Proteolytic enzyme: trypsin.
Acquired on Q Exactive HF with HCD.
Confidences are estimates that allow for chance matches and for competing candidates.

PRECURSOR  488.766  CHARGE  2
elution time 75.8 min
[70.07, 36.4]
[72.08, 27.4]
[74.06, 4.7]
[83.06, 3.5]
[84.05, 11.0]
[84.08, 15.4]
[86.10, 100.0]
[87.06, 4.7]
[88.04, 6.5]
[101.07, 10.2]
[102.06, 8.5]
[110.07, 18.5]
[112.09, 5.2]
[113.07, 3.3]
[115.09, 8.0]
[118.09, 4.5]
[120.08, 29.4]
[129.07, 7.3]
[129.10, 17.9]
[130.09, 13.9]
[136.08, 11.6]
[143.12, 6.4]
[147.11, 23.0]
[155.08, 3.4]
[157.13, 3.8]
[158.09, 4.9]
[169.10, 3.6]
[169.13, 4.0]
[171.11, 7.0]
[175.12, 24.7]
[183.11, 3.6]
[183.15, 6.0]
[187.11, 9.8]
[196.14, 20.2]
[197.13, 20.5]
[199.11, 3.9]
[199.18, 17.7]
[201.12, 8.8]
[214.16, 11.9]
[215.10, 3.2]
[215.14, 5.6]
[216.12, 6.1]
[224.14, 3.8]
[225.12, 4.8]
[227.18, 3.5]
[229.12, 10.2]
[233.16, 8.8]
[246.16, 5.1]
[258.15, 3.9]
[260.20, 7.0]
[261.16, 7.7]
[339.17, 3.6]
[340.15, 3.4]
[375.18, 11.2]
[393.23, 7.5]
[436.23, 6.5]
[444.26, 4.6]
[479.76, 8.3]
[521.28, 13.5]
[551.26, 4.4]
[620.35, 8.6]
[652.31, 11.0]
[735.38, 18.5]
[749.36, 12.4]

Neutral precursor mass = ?
975.517 Da. Working: subtract the proton mass 1.00728 from the m/z, then multiply by 2.

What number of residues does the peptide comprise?
Its length is 8 residues.

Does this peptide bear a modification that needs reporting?
Nope.

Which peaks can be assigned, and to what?
V immonium: 72.08
Q-NH3 immonium: 84.05
L/I immonium: 86.10
D immonium: 88.04
a1: 101.07
R-NH3 immonium: 112.09
F immonium: 120.08
y1-NH3: 158.09
y1: 175.12
a2: 214.16
b2-H2O: 224.14
b2-NH3: 225.12
y2: 246.16
b3-H2O: 339.17
b3-NH3: 340.15
y3: 393.23
p-H2O++: 479.76
y4: 521.28
y5: 620.35
y6: 735.38

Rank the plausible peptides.
QIDVQFAR, 99%

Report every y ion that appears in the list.
y1, y2, y3, y4, y5 and y6.

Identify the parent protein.
Calpain clp-4 (clp-4, Q8IAA9, Caenorhabditis elegans), residues 505 to 512.